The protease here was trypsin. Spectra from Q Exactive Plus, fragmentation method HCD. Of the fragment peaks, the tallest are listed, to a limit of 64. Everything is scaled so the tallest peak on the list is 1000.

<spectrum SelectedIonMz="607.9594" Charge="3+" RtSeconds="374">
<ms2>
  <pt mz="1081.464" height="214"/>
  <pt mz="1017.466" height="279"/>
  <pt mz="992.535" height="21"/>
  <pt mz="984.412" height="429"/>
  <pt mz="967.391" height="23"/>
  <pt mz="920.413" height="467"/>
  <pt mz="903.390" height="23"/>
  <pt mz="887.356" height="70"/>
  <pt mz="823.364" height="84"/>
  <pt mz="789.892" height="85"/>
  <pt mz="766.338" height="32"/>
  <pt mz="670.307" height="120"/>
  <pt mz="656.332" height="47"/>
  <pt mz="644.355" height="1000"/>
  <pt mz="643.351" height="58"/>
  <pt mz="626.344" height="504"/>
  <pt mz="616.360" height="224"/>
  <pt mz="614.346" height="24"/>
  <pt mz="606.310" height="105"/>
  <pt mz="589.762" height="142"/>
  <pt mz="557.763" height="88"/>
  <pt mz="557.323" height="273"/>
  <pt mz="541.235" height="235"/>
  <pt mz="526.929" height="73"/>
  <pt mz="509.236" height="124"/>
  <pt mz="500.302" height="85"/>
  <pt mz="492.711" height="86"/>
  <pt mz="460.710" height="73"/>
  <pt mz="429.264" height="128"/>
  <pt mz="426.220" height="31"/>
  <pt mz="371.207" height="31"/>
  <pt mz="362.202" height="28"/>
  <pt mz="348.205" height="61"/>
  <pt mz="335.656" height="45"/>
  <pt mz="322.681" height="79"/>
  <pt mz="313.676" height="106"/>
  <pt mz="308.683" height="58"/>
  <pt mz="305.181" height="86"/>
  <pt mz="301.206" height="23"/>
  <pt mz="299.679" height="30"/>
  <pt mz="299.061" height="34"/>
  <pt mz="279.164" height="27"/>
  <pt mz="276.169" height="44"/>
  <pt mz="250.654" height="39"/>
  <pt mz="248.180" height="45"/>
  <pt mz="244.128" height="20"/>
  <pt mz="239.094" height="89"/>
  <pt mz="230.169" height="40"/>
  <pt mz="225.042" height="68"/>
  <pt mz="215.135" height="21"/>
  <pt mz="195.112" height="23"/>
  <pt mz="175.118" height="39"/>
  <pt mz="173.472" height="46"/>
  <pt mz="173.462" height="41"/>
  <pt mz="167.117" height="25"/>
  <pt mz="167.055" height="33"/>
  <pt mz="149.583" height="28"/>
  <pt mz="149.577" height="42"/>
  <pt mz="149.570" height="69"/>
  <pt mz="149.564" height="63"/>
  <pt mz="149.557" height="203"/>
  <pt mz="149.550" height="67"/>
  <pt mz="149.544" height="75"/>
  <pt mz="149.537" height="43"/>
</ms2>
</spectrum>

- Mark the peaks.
  167.117 int. PP-CO; 175.118 y1; 195.112 int. PP; 230.169 cleaved tag; 301.206 b1; 335.656 y5^2+; 426.220 y3; 429.264 b2; 460.710 y8-CH4SO^2+; 492.711 y8^2+; 500.302 b3; 509.236 y9-CH4SO^2+; 541.235 y9^2+; 557.323 b4; 557.763 y10-CH4SO^2+; 589.762 y10^2+; 606.310 y5-CH4SO; 616.360 a5; 626.344 b5-H2O; 644.355 b5; 670.307 y5; 766.338 y6-CH4SO; 823.364 y7-CH4SO; 887.356 y7; 920.413 y8-CH4SO; 967.391 y8-NH3; 984.412 y8; 992.535 b9; 1017.466 y9-CH4SO; 1081.464 y9

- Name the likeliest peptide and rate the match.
    (+229.16)-AQAGSPPPGC(+57.02)PM(+15.99)HNR: high

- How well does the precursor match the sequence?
  Compared with the calculated m/z (607.9610), the error amounts to -2.7 ppm.

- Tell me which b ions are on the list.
  b1, b2, b3, b4, b5 and b9.

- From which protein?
  Holocytochrome c-type synthase (CTHT_0046440, G0S9M6, Chaetomium thermophilum), residues 24 to 38.